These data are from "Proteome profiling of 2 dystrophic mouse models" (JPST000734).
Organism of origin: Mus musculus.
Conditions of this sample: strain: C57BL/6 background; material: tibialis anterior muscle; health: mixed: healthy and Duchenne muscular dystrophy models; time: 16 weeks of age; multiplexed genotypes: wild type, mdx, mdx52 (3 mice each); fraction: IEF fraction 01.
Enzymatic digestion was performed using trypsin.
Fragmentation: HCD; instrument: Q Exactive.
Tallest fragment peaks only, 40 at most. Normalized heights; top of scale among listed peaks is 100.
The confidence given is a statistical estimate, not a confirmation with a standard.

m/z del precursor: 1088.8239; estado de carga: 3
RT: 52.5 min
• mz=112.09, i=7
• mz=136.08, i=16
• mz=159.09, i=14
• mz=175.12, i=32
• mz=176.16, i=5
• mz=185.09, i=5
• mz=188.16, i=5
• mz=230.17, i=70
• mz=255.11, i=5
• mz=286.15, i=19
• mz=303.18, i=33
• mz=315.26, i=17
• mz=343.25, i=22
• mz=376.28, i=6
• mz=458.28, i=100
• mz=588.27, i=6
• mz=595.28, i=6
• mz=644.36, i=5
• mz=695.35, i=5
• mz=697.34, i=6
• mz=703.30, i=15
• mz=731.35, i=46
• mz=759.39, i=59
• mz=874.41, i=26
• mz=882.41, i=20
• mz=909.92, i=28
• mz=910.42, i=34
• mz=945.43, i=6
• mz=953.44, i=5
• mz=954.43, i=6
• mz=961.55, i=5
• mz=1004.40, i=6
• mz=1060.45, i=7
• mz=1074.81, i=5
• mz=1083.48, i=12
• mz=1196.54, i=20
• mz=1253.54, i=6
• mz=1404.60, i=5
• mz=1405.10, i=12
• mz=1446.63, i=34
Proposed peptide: (tmt)-LDWDDRTTNDLEDSYGQEWTYEQR (99%)
Modified residues: a TMT 6/10/11-plex tag on the N-terminus
Chemical formula: C138[13C]4H203N36[15N]O52
Precursor error: +0.5 ppm
Matched intensity: 84%
Bond coverage: 13 of 23
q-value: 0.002
Species: Mus musculus
Measured neutral mass: 3263.450 Da
Annotated peaks:
ion	m/z
immonium R-NH3	112.09
immonium Y	136.08
immonium W	159.09
y1	175.12
cleaved tag	230.17
y2-NH3	286.15
y2	303.18
a1	315.26
b1	343.25
b2	458.28
y4	595.28
b3	644.36
b10^2+	731.35
b4	759.39
b5	874.41
y6	882.41
b13^2+	909.92
b13^2+ isotope	910.42
b14^2+	953.44
y9	1196.54
y20^2+	1253.54
y11	1446.63